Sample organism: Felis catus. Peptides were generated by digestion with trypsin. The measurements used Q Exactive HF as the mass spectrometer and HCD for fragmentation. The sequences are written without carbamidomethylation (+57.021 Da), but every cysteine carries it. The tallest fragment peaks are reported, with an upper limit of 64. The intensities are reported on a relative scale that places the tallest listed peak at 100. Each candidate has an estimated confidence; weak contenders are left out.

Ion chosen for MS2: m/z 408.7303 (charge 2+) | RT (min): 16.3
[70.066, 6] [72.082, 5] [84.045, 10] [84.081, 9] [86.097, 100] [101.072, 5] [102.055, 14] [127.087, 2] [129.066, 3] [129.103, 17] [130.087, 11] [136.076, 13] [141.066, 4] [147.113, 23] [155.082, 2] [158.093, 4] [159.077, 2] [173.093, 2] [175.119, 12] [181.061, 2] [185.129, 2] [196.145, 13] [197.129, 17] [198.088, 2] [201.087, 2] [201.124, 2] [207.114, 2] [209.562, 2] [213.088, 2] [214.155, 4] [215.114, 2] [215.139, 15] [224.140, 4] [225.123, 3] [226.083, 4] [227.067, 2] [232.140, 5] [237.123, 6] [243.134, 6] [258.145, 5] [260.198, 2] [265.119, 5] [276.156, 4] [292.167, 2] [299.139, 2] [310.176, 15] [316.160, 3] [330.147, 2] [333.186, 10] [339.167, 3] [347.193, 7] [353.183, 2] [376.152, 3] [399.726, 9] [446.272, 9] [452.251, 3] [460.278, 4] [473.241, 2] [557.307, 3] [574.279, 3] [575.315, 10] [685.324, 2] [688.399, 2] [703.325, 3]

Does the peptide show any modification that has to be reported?
Negative.

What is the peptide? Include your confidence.
QDILAEK
Estimated confidence: 0.95

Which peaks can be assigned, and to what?
84.045	Imm-E-H2O
84.081	Imm-K-NH3
86.097	Imm-L/I
101.072	a1
102.055	Imm-E
129.103	y1-H2O
130.087	y1-NH3
147.113	y1
226.083	b2-H2O
227.067	b2-NH3
258.145	y2-H2O
276.156	y2
339.167	b3-H2O
347.193	y3
399.726	p-H2O 2+
452.251	b4-H2O
460.278	y4
Another precursor seems to contribute: QLEITGR (2+, m/z 408.74): y1 175.119, y2 232.140, y3 333.186, y4 446.272, y5 575.315, y6 688.399